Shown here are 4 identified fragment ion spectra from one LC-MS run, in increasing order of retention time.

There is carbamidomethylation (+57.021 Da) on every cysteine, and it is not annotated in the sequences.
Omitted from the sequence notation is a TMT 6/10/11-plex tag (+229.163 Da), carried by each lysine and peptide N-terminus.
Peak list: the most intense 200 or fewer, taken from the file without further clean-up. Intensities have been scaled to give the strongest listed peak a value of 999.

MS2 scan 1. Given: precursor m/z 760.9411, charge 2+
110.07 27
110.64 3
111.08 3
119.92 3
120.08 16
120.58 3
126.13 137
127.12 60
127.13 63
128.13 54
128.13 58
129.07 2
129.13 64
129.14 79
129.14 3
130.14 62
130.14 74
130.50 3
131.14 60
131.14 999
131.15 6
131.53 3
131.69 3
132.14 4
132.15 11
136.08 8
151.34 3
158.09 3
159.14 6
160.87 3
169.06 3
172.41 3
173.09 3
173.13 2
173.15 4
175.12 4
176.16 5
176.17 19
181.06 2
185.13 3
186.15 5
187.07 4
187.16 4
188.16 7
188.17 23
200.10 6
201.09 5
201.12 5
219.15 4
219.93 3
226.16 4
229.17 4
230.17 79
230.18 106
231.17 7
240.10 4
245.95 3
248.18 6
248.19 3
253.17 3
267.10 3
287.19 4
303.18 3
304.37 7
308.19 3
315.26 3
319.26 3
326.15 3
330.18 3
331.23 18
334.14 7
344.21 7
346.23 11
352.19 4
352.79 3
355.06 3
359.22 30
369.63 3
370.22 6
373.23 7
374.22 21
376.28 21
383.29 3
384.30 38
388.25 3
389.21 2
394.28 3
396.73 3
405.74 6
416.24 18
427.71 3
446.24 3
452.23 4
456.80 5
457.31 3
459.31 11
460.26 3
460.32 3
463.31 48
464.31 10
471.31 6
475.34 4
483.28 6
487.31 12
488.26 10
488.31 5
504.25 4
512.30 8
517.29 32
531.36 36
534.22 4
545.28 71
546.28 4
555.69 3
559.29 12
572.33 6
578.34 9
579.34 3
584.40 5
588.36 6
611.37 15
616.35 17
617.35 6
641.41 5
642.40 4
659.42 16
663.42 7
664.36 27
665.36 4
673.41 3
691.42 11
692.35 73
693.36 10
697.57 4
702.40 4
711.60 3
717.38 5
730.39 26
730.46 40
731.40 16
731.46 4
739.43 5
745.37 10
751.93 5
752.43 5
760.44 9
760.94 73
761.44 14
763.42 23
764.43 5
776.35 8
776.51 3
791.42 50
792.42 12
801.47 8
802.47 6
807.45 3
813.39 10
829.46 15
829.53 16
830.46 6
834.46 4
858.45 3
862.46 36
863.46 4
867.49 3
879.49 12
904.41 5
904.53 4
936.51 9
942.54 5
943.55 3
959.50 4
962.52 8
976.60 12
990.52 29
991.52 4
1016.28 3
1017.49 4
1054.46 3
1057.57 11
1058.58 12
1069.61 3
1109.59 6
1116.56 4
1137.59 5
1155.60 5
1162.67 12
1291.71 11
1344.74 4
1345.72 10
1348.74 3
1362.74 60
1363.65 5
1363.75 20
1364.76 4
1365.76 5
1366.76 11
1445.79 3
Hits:
1) EEAWITVSK	90%
2) GSLENVLDSK via the M+1 peak	5%
Formula: C64[13C]8H115N13[15N]2O20 | Calculated monoisotopic mass: 1519.8652 Da | Mass error: +1.6 ppm
Annotation (first sequence): [(376.28, "y1"), (463.31, "y2"), (663.42, "y4"), (776.51, "y5"), (1162.67, "y8"), (488.26, "b2"), (559.29, "b3"), (745.37, "b4"), (858.45, "b5"), (959.50, "b6"), (1058.58, "b7"), (460.26, "a2"), (717.38, "a4"), (830.46, "a5"), (751.93, "p-H2O^2"), (760.94, "p^2"), (230.17, "cleaved tag"), (126.13, "tag reporter"), (127.12, "tag reporter"), (127.13, "tag reporter"), (128.13, "tag reporter"), (128.13, "tag reporter"), (129.13, "tag reporter"), (129.14, "tag reporter"), (129.14, "tag reporter"), (130.14, "tag reporter"), (130.14, "tag reporter"), (131.14, "tag reporter"), (131.14, "tag reporter"), (131.15, "tag reporter"), (231.17, "cleaved tag+i"), (464.31, "y2+i"), (761.44, "p^2+i")]
Another precursor seems to contribute: NPAVQAGSIVVLQGGEETQR, charge 3, m/z 761.42; its peaks: y1 175.12, y2 303.18, b3 512.30, b4 611.37, b5 739.43, y7 776.35, b7 867.49, y8 904.41, y9 1017.49, y10 1116.56

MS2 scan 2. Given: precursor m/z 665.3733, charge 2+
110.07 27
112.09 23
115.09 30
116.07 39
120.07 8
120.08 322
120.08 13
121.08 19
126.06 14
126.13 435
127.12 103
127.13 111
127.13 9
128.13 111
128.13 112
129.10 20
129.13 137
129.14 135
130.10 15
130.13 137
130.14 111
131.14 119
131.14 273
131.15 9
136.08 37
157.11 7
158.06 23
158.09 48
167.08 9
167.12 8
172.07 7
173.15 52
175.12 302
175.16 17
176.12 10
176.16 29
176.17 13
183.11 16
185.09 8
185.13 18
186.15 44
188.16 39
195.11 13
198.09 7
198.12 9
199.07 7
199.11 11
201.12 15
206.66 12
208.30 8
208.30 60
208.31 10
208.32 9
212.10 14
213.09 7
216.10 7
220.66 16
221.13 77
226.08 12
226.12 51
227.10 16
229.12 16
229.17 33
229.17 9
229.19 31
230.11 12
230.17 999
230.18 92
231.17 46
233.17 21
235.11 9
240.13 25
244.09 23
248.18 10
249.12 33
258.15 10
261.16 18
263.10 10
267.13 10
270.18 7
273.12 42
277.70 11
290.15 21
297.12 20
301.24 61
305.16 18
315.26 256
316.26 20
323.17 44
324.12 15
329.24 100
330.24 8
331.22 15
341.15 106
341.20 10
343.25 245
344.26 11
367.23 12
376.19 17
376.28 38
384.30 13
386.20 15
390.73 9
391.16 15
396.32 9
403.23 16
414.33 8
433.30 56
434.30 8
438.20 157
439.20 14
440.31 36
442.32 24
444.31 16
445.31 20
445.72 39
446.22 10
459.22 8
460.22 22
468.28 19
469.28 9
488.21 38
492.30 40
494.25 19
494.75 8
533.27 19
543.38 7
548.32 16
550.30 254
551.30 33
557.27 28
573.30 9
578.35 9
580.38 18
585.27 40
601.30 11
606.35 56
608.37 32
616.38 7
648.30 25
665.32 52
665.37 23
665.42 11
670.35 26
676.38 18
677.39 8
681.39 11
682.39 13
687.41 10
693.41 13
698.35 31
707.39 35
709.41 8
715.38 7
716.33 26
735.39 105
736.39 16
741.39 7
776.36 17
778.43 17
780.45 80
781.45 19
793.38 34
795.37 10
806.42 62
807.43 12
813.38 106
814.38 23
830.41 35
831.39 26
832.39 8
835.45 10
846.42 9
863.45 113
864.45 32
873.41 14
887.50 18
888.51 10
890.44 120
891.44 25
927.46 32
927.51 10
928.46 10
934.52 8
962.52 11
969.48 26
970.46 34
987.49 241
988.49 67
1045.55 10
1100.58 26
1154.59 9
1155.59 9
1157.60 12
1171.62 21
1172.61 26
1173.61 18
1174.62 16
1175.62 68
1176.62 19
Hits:
1) LPPQDFLDR	99%
Formula: C58[13C]4H97N14[15N]O17 | Calculated monoisotopic mass: 1328.7291 Da | Mass error: +2.2 ppm
Annotation: [(175.12, "y1"), (290.15, "y2"), (403.23, "y3"), (550.30, "y4"), (793.38, "y6"), (890.44, "y7"), (445.72, "y7^2"), (987.49, "y8"), (494.25, "y8^2"), (343.25, "b1"), (440.31, "b2"), (780.45, "b5"), (927.51, "b6"), (157.11, "y1-H2O"), (158.09, "y1-NH3"), (273.12, "y2-NH3"), (386.20, "y3-NH3"), (533.27, "y4-NH3"), (648.30, "y5-NH3"), (776.36, "y6-NH3"), (873.41, "y7-NH3"), (969.48, "y8-H2O"), (970.46, "y8-NH3"), (315.26, "a1"), (665.37, "p^2"), (323.17, "internal PPQ"), (341.15, "internal PQD"), (376.19, "internal DFL"), (391.16, "internal QDF"), (438.20, "internal PPQD"), (488.21, "internal PQDF"), (585.27, "internal PPQDF"), (601.30, "internal PQDFL"), (698.35, "internal PPQDFL"), (716.33, "internal PQDFLD"), (112.09, "immonium R-NH3"), (120.08, "immonium F"), (230.17, "cleaved tag"), (126.13, "tag reporter"), (127.12, "tag reporter"), (127.13, "tag reporter"), (127.13, "tag reporter"), (128.13, "tag reporter"), (128.13, "tag reporter"), (129.13, "tag reporter"), (129.14, "tag reporter"), (130.13, "tag reporter"), (130.14, "tag reporter"), (131.14, "tag reporter"), (131.14, "tag reporter"), (131.15, "tag reporter"), (121.08, "immonium F+i"), (176.12, "y1+i"), (231.17, "cleaved tag+i"), (316.26, "a1+i"), (344.26, "b1+i"), (439.20, "internal PPQD+i"), (446.22, "y7^2+i"), (494.75, "y8^2+i"), (551.30, "y4+i"), (781.45, "b5+i"), (891.44, "y7+i"), (988.49, "y8+i")]

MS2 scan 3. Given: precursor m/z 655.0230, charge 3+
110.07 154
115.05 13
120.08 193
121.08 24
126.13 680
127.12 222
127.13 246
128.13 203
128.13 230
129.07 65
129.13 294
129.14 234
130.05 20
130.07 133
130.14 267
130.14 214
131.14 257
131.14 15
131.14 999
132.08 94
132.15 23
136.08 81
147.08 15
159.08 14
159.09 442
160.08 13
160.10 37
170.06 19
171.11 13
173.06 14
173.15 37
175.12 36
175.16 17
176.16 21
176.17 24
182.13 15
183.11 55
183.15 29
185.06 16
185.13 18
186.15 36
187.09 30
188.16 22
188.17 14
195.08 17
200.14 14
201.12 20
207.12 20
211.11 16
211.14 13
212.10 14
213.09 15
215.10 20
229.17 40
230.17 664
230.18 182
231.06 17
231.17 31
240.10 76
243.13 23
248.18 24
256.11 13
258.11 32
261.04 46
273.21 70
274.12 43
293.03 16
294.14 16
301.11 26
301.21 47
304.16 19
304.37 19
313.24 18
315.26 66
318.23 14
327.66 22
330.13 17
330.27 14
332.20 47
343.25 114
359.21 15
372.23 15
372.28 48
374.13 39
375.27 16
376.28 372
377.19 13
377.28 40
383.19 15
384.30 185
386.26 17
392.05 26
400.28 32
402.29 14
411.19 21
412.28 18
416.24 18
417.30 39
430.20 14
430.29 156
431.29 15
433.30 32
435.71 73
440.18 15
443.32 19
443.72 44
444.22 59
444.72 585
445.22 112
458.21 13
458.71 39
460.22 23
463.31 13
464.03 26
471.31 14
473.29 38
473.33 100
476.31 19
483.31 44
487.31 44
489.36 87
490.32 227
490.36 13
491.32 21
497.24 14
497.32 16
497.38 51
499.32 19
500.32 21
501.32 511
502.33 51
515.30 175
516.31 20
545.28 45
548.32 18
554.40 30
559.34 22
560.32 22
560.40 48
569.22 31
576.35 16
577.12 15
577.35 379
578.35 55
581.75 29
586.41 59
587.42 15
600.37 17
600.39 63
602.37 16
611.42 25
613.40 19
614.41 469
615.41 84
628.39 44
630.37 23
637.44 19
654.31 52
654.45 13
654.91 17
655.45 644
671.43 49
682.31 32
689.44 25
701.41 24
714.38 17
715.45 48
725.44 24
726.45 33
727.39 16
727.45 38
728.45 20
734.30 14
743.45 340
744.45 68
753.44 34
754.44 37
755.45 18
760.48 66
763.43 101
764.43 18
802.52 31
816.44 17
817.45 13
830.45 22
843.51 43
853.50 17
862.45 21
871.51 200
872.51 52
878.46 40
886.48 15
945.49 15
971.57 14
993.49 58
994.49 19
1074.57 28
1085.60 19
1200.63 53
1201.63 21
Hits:
1) ISALEQVDDWSNK	99%
Formula: C81[13C]8H141N19[15N]2O28 | Calculated monoisotopic mass: 1962.0464 Da | Mass error: +0.4 ppm
Annotation: [(376.28, "y1"), (490.32, "y2"), (577.35, "y3"), (763.43, "y4"), (878.46, "y5"), (993.49, "y6"), (343.25, "b1"), (430.29, "b2"), (501.32, "b3"), (614.41, "b4"), (743.45, "b5"), (871.51, "b6"), (1085.60, "b8"), (1200.63, "b9"), (473.29, "y2-NH3"), (559.34, "y3-H2O"), (560.32, "y3-NH3"), (412.28, "b2-H2O"), (483.31, "b3-H2O"), (725.44, "b5-H2O"), (853.50, "b6-H2O"), (315.26, "a1"), (402.29, "a2"), (473.33, "a3"), (586.41, "a4"), (715.45, "a5"), (843.51, "a6"), (159.08, "internal SA"), (185.13, "internal AL"), (215.10, "internal VD"), (231.06, "internal DD"), (240.10, "internal EQ-H2O"), (243.13, "internal LE"), (256.11, "internal WS-H2O"), (258.11, "internal EQ"), (274.12, "internal WS"), (330.13, "internal VDD"), (159.09, "immonium W"), (230.17, "cleaved tag"), (126.13, "tag reporter"), (127.12, "tag reporter"), (127.13, "tag reporter"), (128.13, "tag reporter"), (128.13, "tag reporter"), (129.13, "tag reporter"), (129.14, "tag reporter"), (130.14, "tag reporter"), (130.14, "tag reporter"), (131.14, "tag reporter"), (131.14, "tag reporter"), (131.14, "tag reporter"), (132.15, "tag reporter+i"), (160.10, "immonium W+i"), (231.17, "cleaved tag+i"), (377.28, "y1+i"), (431.29, "b2+i"), (491.32, "y2+i"), (502.33, "b3+i"), (578.35, "y3+i"), (587.42, "a4+i"), (615.41, "b4+i"), (744.45, "b5+i"), (764.43, "y4+i"), (872.51, "b6+i"), (994.49, "y6+i"), (1201.63, "b9+i")]

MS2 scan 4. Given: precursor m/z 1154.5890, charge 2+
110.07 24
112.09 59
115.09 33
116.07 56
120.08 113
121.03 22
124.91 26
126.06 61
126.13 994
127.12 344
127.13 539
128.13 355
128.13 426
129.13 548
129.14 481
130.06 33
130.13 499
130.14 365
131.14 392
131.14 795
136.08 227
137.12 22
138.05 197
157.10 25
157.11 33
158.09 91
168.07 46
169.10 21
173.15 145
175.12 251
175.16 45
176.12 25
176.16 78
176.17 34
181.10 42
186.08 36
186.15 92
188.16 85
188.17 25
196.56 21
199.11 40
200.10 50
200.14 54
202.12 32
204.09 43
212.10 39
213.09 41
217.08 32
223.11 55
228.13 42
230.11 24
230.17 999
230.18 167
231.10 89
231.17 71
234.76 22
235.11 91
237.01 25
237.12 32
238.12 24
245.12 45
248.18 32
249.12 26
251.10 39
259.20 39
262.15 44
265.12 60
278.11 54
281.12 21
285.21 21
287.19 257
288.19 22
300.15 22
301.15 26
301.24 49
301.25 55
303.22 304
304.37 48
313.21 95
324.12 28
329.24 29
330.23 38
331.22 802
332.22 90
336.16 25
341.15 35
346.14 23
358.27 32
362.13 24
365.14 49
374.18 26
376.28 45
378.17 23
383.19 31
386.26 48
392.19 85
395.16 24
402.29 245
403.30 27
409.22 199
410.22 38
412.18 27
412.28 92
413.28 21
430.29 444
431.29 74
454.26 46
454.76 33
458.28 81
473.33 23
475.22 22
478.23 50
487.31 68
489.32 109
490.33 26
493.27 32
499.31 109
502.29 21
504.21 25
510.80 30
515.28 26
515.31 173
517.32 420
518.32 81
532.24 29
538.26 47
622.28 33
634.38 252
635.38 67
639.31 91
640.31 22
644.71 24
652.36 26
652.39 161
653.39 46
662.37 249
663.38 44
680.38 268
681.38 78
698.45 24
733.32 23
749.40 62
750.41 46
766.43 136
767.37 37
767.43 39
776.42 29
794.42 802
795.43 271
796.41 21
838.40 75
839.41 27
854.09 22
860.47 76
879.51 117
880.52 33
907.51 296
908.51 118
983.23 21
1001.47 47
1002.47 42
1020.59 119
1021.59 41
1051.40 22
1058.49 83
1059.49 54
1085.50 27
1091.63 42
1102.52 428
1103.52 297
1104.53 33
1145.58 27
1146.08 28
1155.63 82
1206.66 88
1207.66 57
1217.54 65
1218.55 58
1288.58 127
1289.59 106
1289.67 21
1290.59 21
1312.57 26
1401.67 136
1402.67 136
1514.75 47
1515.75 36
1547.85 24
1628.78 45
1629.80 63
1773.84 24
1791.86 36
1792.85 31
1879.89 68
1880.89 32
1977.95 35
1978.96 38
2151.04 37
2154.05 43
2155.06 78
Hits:
1) TVSYNILADTYAQTEFSR	99%
Formula: C100[13C]4H159N24[15N]O34 | Calculated monoisotopic mass: 2307.1586 Da | Mass error: +2.1 ppm
Annotation: [(175.12, "y1"), (262.15, "y2"), (409.22, "y3"), (538.26, "y4"), (639.31, "y5"), (767.37, "y6"), (838.40, "y7"), (1001.47, "y8"), (1102.52, "y9"), (1217.54, "y10"), (1288.58, "y11"), (1401.67, "y12"), (1514.75, "y13"), (1628.78, "y14"), (1791.86, "y15"), (1977.95, "y17"), (331.22, "b1"), (430.29, "b2"), (517.32, "b3"), (680.38, "b4"), (794.42, "b5"), (907.51, "b6"), (1020.59, "b7"), (1091.63, "b8"), (1206.66, "b9"), (157.11, "y1-H2O"), (158.09, "y1-NH3"), (245.12, "y2-NH3"), (392.19, "y3-NH3"), (622.28, "y5-NH3"), (1773.84, "y15-H2O"), (412.28, "b2-H2O"), (499.31, "b3-H2O"), (662.37, "b4-H2O"), (776.42, "b5-H2O"), (303.22, "a1"), (402.29, "a2"), (489.32, "a3"), (652.39, "a4"), (766.43, "a5"), (879.51, "a6"), (1145.58, "p-H2O^2"), (200.10, "internal AQ"), (200.14, "internal NI-CO"), (202.12, "internal QT-CO"), (212.10, "internal QT-H2O"), (213.09, "internal TE-H2O"), (217.08, "internal DT"), (223.11, "internal SY-CO"), (228.13, "internal NI"), (230.11, "internal QT"), (231.10, "internal TE"), (235.11, "internal YA"), (237.12, "internal TY-CO"), (251.10, "internal SY"), (265.12, "internal TY"), (278.11, "internal YN"), (300.15, "internal LAD"), (301.15, "internal AQT"), (336.16, "internal TYA"), (365.14, "internal SYN"), (378.17, "internal TEF"), (478.23, "internal SYNI"), (112.09, "immonium R-NH3"), (120.08, "immonium F"), (136.08, "immonium Y"), (230.17, "cleaved tag"), (126.13, "tag reporter"), (127.12, "tag reporter"), (127.13, "tag reporter"), (128.13, "tag reporter"), (128.13, "tag reporter"), (129.13, "tag reporter"), (129.14, "tag reporter"), (130.13, "tag reporter"), (130.14, "tag reporter"), (131.14, "tag reporter"), (131.14, "tag reporter"), (176.12, "y1+i"), (231.17, "cleaved tag+i"), (332.22, "b1+i"), (403.30, "a2+i"), (410.22, "y3+i"), (413.28, "b2-H2O+i"), (431.29, "b2+i"), (490.33, "a3+i"), (518.32, "b3+i"), (640.31, "y5+i"), (653.39, "a4+i"), (663.38, "b4-H2O+i"), (681.38, "b4+i"), (767.43, "a5+i"), (795.43, "b5+i"), (839.41, "y7+i"), (880.52, "a6+i"), (908.51, "b6+i"), (1002.47, "y8+i"), (1021.59, "b7+i"), (1103.52, "y9+i"), (1104.53, "y9+2i"), (1146.08, "p-H2O^2+i"), (1207.66, "b9+i"), (1218.55, "y10+i"), (1289.59, "y11+i"), (1290.59, "y11+2i"), (1402.67, "y12+i"), (1515.75, "y13+i"), (1629.80, "y14+i"), (1792.85, "y15+i"), (1978.96, "y17+i")]

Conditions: Sampled organism(s): Homo sapiens. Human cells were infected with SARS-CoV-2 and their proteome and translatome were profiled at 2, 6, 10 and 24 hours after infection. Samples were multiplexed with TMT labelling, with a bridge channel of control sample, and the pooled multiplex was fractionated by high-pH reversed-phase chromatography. Experimental condition: run type: fraction series; material: cells; fraction: 4. Cleaved with trypsin. Fragmentation: HCD; instrument: Q Exactive HF.